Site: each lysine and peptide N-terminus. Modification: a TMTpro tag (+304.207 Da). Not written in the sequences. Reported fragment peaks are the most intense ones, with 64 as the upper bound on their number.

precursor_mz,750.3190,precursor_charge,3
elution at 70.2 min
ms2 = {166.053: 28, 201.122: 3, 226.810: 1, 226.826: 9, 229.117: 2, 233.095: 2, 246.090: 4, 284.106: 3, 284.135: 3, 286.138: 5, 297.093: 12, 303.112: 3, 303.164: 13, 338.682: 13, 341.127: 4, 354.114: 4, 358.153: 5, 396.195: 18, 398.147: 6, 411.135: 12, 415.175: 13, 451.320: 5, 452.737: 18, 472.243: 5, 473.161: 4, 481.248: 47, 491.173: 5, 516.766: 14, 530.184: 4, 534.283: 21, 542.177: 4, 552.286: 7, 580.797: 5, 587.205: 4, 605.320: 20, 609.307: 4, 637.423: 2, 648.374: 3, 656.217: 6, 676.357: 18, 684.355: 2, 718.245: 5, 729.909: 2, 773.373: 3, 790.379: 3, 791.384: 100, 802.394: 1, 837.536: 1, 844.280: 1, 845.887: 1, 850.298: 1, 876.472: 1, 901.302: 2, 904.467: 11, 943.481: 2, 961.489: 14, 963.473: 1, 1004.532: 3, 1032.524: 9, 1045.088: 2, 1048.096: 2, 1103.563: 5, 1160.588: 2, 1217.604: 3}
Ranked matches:
* NDAADLGAAGGMGGMGGMGGMM[Oxidation]	95%
Mods: oxidation on M22
Formula: C81[13C]7H146N24[15N]2O32S5
Share of listed intensity explained: 56%
Cleavages seen: 18 of 21
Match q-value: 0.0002
Measured neutral mass: 2247.935 Da
Order not fixed by the main ion series: N1-D2, G14-M15
Identified fragments:
| m/z | ion |
|---|---|
| 791.384 | b5 |
| 166.053 | y1 |
| 534.283 | b2 |
| 605.320 | b3 |
| 676.357 | b4 |
| 961.489 | b7 |
| 297.093 | y2 |
| 411.135 | y4 |
| 904.467 | b6 |
| 1032.524 | b8 |
| 656.217 | y7 |
| 1103.563 | b9 |
| 286.138 | int(DLG) |
| 354.114 | y3 |
| 246.090 | int(GGM) |
| 542.177 | y5 |
| 1217.604 | b11 |
| 773.373 | b5-H2O |
| 303.112 | int(GGMG) |
| 1004.532 | a8 |
| 201.122 | int(DL-CO) |
| 1160.588 | b10 |
| 901.302 | y10 |
| 943.481 | b7-H2O |
| 229.117 | int(DL) |
| 233.095 | y2-CH4SO |
| 876.472 | a6 |
| 844.280 | y9 |

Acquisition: For digestion, trypsin was used. For these measurements the instrument was Orbitrap Fusion Lumos.